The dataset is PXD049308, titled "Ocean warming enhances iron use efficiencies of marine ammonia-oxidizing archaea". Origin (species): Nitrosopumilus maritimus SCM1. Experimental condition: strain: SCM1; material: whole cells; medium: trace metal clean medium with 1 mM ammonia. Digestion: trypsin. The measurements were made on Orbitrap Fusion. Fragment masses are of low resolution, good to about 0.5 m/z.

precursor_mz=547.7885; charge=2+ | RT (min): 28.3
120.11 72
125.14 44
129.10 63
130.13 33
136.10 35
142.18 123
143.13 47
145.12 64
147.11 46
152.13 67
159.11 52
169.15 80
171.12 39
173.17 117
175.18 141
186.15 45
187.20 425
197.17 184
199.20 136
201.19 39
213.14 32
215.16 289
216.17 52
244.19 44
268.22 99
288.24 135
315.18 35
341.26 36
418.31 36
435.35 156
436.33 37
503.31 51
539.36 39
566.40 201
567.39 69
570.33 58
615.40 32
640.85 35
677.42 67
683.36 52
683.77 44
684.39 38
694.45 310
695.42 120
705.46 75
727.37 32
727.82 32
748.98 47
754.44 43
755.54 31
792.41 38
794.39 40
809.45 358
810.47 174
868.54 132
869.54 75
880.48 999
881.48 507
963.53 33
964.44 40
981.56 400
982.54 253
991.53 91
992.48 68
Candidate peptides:
1. LTADQMFLR: 99%
Modified residues: none | Elemental formula: C48H79N13O14S | Calculated mass: 1093.5590 Da | Source protein: Metal dependent phosphohydrolase (Nmar_1210, A9A5V1) | Position in protein: 242-250 | Species: Nitrosopumilus maritimus | Measured neutral mass: 1093.562 Da | Order not fixed by the main ion series: none
What each peak is: immonium F at 120.11 | y1 at 175.18 | a2 at 187.20 | b2-H2O at 197.17 | b2 at 215.16 | b3-H2O at 268.22 | y2 at 288.24 | y3-NH3 at 418.31 | y3 at 435.35 | y3 13C at 436.33 | y4 at 566.40 | y4 13C at 567.39 | y5-NH3 at 677.42 | y5 at 694.45 | y5 13C at 695.42 | y6-NH3 at 792.41 | y6 at 809.45 | y6 13C at 810.47 | y7 at 880.48 | y7 13C at 881.48 | y8-H2O at 963.53 | y8-NH3 at 964.44 | y8 at 981.56 | y8 13C at 982.54